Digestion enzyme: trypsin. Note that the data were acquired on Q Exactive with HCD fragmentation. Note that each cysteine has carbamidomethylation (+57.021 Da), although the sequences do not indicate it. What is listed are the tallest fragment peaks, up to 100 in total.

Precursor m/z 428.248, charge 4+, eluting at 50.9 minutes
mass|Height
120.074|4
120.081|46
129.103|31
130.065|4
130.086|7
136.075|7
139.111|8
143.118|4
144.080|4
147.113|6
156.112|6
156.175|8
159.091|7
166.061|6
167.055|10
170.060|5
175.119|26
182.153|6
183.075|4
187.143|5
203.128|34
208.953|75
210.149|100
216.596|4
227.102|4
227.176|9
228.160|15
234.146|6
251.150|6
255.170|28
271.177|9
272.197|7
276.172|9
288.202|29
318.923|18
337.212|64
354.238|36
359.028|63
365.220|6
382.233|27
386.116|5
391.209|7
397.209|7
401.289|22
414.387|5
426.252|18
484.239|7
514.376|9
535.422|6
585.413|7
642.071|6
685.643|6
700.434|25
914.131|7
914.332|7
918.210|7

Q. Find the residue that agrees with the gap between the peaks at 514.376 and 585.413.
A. The distance between the peaks is 71.037, which fits the residue mass of alanine (A), 71.037.

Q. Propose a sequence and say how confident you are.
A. {"FKEAGNLLHDALIIR": "99%"}

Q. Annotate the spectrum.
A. 120.081 -> imm(F) | 175.119 -> y1 | 271.177 -> y2-NH3 | 276.172 -> b2 | 288.202 -> y2 | 401.289 -> y3 | 514.376 -> y4 | 585.413 -> y5 | 700.434 -> y6

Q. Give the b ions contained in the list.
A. b2.

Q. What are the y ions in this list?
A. y1, y2, y3, y4, y5 and y6.